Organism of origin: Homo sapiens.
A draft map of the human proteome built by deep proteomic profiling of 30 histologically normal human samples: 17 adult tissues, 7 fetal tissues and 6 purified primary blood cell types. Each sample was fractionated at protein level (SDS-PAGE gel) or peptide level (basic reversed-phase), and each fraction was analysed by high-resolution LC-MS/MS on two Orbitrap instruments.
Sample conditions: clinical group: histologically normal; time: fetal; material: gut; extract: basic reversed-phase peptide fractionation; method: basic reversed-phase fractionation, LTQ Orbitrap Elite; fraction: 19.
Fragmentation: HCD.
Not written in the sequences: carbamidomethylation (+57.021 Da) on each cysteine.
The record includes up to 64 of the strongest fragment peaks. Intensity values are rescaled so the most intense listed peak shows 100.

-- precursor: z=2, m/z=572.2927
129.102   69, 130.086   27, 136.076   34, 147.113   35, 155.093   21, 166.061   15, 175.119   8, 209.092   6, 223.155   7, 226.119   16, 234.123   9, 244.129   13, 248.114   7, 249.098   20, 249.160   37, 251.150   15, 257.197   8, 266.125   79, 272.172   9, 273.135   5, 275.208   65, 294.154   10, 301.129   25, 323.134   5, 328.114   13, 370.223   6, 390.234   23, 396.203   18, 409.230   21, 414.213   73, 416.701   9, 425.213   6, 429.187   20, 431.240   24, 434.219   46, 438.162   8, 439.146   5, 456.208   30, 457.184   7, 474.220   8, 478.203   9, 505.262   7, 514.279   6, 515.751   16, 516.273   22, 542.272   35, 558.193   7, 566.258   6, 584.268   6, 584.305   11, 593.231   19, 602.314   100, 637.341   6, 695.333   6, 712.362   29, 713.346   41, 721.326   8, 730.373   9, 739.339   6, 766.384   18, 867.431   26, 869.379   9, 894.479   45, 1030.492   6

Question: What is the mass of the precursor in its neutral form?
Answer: Evaluating 2 × (m/z − 1.00728) gives 1142.571 Da.

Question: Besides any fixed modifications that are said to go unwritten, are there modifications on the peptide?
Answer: No, nothing to report.

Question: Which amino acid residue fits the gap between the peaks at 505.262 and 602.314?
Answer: Observed difference: 97.052. Matching residue: proline (P). Residue mass: 97.053.

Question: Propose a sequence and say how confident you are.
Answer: LYHQPDDKK
Posterior probability: 99%

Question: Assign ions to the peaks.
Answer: 129.102 [y1-H2O]; 130.086 [y1-NH3]; 136.076 [imm Y]; 147.113 [y1]; 226.119 [QP internal]; 244.129 [y4-H2O++]; 249.160 [a2]; 257.197 [y2-H2O]; 266.125 [HQ internal]; 273.135 [YH-CO internal]; 275.208 [y2]; 301.129 [YH internal]; 328.114 [PDD internal]; 390.234 [y3]; 396.203 [b3-H2O]; 414.213 [b3]; 425.213 [y7-H2O++]; 429.187 [YHQ internal]; 434.219 [y7++]; 456.208 [PDDK internal]; 478.203 [HQPD internal]; 505.262 [y4]; 514.279 [a4]; 515.751 [y8++]; 542.272 [b4]; 584.305 [y5-H2O]; 602.314 [y5]; 712.362 [y6-H2O]; 713.346 [y6-NH3]; 730.373 [y6]; 867.431 [y7]; 869.379 [b7]; 1030.492 [y8]